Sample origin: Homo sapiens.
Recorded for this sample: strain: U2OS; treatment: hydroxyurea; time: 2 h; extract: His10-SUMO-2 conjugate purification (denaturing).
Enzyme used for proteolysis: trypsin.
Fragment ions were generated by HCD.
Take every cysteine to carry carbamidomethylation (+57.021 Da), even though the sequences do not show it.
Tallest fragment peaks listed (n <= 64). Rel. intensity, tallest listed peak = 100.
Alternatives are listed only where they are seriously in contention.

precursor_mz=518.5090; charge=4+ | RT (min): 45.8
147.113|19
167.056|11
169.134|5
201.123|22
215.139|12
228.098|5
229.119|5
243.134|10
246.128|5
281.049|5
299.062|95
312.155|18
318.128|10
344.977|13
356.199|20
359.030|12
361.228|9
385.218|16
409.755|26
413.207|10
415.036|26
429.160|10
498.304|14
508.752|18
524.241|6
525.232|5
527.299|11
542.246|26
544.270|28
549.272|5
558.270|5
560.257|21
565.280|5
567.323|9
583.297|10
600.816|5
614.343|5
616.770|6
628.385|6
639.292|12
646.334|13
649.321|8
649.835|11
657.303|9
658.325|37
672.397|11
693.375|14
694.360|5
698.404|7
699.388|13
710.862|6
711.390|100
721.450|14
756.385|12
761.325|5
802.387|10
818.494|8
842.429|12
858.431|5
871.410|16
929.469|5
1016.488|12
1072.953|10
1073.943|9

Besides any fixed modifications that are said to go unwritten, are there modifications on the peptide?
None to report.

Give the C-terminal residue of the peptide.
Lysine, i.e. K.

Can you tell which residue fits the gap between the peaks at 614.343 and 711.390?
Gap of 97.047 observed, consistent with residue mass 97.053 for proline (P).

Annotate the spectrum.
y1 +K 147.113
y4 +SRH 527.299
y5 +S 614.343
y6 +P 711.390
y6++ 356.199
y7 +M 842.429
y8 +S 929.469
y9 +S 1016.488
y9++ 508.752
y10++ +A 544.270
y11++ +L 600.816
y12++ +D 658.325
b2 +IE 243.134
b5 +SET 560.257
b6 +P 657.303
b7 +V 756.385
b8 +D 871.410
y6-H2O 693.375
y6-NH3 694.360
y7-NH3++ 413.207
y12-H2O++ 649.321
b3-H2O 312.155
b5-H2O 542.246
b6-H2O 639.292
a2 215.139
internal DL-CO 201.123
internal DL 229.119
internal SET 318.128

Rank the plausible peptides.
IESETPVDLASSMPSSRHK (99%)